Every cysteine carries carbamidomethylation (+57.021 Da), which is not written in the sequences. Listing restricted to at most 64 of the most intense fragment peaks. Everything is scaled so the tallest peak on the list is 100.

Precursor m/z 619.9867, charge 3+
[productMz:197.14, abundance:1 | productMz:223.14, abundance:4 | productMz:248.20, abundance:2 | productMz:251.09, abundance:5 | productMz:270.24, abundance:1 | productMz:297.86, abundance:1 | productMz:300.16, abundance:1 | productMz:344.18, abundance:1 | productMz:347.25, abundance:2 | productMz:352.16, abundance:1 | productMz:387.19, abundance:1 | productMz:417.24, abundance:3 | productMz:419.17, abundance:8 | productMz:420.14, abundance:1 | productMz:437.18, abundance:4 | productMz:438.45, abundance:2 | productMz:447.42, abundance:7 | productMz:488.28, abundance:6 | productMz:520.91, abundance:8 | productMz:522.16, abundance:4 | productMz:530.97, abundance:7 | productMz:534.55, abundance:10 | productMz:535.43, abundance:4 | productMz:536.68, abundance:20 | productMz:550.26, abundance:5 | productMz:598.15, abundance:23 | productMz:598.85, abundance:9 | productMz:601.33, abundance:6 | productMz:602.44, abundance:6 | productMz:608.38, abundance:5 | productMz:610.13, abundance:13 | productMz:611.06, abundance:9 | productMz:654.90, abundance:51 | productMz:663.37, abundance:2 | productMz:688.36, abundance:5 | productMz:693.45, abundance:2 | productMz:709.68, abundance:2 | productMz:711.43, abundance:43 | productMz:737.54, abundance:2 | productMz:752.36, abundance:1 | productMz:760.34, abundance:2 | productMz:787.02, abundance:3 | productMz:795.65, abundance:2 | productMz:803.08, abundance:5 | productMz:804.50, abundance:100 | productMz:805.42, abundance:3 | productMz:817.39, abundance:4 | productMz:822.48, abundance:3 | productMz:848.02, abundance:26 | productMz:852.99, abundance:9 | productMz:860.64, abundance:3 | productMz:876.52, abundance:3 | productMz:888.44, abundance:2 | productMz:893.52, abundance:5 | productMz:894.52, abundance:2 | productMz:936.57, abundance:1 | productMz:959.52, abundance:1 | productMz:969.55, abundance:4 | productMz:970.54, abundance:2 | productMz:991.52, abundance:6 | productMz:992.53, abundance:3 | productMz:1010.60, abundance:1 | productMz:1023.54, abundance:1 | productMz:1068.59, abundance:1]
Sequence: YSWLLQEQSETATK[Label:13C(6)15N(2)]R[Label:13C(6)15N(4)] [0.99]
PTMs: a heavy SILAC label on K14 and a heavy SILAC label on R15 | Precursor mass error: -0.3 ppm | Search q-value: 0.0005 | From protein: Interferon-induced GTP-binding protein Mx2 (MX2, P20592) | Residues: 675-689 | Neutral mass: 1856.938 Da | Order not fixed by the main ion series: E7-R15
Labelled peaks: 223.14 = a2, 251.09 = b2, 419.17 = b3-H2O, 420.14 = b3-H2O iso1, 437.18 = b3, 534.55 = y9++, 536.68 = y13+++, 550.26 = b4, 598.15 = y10++, 654.90 = y11++, 711.43 = y12++, 804.50 = y13++, 848.02 = y14++

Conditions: Sample species: Homo sapiens. Experimental condition: strain: 293T; material: cell lysate; extract: streptavidin affinity purification. Digestion enzyme: trypsin. Instrument: LTQ Orbitrap Velos. The fragment scans are low resolution (about ±0.5 m/z).